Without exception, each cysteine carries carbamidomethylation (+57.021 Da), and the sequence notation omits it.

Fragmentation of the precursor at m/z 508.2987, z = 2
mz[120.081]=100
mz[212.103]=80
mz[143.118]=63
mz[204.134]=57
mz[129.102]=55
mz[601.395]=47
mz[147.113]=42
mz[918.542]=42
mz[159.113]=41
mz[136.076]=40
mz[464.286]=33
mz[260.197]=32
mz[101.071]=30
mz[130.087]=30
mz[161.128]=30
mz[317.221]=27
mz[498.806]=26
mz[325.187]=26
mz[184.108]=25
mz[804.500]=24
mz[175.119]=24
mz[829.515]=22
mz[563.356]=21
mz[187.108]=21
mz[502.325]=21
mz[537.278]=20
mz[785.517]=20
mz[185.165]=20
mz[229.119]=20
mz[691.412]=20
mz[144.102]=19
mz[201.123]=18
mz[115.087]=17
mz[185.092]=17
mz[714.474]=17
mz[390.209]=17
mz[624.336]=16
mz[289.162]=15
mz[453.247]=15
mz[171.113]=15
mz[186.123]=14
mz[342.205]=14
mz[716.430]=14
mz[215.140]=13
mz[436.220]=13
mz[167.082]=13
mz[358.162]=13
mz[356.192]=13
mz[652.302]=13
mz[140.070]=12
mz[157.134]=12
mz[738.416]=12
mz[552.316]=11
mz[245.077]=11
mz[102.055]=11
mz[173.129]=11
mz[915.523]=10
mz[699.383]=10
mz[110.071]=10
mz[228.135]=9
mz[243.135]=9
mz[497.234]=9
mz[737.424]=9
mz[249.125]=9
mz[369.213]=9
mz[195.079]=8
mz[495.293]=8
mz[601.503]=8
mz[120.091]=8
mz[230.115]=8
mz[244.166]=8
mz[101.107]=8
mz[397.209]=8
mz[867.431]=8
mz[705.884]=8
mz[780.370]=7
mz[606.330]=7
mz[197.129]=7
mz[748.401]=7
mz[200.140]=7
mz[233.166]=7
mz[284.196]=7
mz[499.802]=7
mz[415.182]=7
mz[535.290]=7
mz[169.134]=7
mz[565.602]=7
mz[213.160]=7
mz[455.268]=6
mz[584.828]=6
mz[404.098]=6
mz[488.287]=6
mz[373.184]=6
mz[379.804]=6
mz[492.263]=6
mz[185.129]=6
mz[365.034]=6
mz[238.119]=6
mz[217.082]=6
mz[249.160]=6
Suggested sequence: PNLQVFLGK (99%)
Modified residues: none; Monoisotopic mass: 1014.5862 Da; Precursor error: -3.3 ppm; Share of listed intensity explained: 42%; Cleavages seen: 8 of 8; Measured neutral mass: 1014.583 Da; Order not shown by the fragments: none
Fragment matches:
mz,ion
120.081,immonium F
212.103,b2
204.134,y2
129.102,y1-H2O
147.113,y1
918.542,y8
464.286,y4
101.071,immonium Q
130.087,y1-NH3
317.221,y3
325.187,b3
184.108,a2
804.500,y7
563.356,y5
187.108,y2-NH3
691.412,y6
453.247,b4
186.123,y2-H2O
436.220,b4-NH3
356.192,NLQ internal
552.316,b5
699.383,b6
195.079,b2-NH3
101.107,immonium K
535.290,b5-NH3
488.287,LQVF internal

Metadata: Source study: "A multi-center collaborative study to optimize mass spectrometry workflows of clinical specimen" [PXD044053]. Origin (species): Homo sapiens. Proteolytic enzyme: trypsin. Acquired with HCD fragmentation.